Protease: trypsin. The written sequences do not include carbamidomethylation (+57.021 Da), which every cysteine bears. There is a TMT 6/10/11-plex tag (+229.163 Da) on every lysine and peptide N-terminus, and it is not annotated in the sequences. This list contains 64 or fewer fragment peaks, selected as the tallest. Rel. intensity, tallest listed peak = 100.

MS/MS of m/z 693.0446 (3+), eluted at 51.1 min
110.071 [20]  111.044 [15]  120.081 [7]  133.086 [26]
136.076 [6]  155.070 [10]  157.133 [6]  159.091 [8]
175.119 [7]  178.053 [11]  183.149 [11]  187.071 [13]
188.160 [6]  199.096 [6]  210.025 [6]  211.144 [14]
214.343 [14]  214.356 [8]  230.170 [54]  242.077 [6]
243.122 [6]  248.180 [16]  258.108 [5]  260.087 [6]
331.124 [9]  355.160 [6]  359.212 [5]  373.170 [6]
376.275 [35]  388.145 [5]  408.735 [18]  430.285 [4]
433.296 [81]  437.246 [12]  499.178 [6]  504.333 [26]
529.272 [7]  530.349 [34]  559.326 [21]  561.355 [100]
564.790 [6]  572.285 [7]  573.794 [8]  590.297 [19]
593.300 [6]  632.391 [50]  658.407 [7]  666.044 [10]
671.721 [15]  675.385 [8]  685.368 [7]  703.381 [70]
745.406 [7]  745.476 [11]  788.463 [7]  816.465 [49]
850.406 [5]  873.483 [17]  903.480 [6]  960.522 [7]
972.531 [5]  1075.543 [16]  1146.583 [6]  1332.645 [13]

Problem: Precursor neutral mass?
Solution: 2076.112 Da = 3 × (m/z − 1.00728).

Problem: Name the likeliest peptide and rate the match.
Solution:
1) EGSSLLGSDAGELAGAGK, 0.99

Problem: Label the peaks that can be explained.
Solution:
- 187.071: int(DA)
- 230.170: whole tag
- 242.077: int(GSD-H2O)
- 258.108: int(AGE)
- 260.087: int(GSD)
- 331.124: int(GSDA)
- 359.212: b1
- 373.170: int(LGSD)
- 376.275: y1
- 433.296: y2
- 504.333: y3
- 561.355: y4
- 572.285: b4-H2O
- 590.297: b4
- 632.391: y5
- 675.385: a5
- 685.368: b5-H2O
- 703.381: b5
- 745.476: y6
- 816.465: b6
- 873.483: b7
- 960.522: b8
- 1075.543: b9
- 1146.583: b10
- 1332.645: b12

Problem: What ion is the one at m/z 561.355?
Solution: m/z 561.355: y4, the last 4 residues (GAGK), charge 1+.

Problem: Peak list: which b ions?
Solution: b1, b4, b5, b6, b7, b8, b9, b10 and b12.

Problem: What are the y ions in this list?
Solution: y1, y2, y3, y4, y5 and y6.

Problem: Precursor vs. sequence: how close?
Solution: We calculate m/z 693.0441, so the error is +0.7 ppm.